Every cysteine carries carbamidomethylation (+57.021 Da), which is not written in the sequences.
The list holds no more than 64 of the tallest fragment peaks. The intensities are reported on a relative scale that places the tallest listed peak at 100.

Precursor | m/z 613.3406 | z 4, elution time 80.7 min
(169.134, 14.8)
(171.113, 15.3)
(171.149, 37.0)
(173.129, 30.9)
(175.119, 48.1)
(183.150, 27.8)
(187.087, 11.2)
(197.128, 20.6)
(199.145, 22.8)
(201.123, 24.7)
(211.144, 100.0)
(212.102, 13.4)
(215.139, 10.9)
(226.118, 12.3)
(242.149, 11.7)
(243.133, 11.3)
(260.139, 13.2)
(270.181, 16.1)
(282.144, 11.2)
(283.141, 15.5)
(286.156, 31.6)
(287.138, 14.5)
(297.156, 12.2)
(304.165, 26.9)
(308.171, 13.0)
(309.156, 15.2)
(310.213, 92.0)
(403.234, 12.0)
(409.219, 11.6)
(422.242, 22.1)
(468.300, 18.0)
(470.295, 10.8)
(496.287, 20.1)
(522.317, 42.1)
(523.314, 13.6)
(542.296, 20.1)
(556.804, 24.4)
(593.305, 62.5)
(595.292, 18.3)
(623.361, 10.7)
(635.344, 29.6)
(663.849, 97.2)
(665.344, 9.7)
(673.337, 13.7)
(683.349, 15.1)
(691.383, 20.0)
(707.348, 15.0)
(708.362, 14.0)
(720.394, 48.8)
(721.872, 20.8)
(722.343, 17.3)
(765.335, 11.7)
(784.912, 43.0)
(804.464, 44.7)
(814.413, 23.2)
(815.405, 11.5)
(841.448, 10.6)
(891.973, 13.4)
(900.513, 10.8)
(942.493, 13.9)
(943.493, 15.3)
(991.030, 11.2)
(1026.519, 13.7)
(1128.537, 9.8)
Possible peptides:
1. VVAVTPTTLELGWLRPQAEVDR	99%
Elemental formula: C110H180N30O33
Precursor error: +0.2 ppm
Share of listed intensity explained: 31%
Cleavages seen: 13 of 21
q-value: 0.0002
Protein's organism: Homo sapiens
Annotated peaks: {"171.149": "a2", "175.119": "y1", "199.145": "b2", "270.181": "b3", "297.156": "PQA internal", "470.295": "b5", "542.296": "y9^2", "635.344": "y10^2", "663.849": "y11^2", "720.394": "y12^2", "784.912": "y13^2", "814.413": "y7", "841.448": "y14^2", "891.973": "y15^2", "942.493": "y16^2", "991.030": "y17^2"}

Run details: Organism: Homo sapiens. Proteolytic enzyme: trypsin. Instrument and fragmentation method: Q Exactive HF, HCD.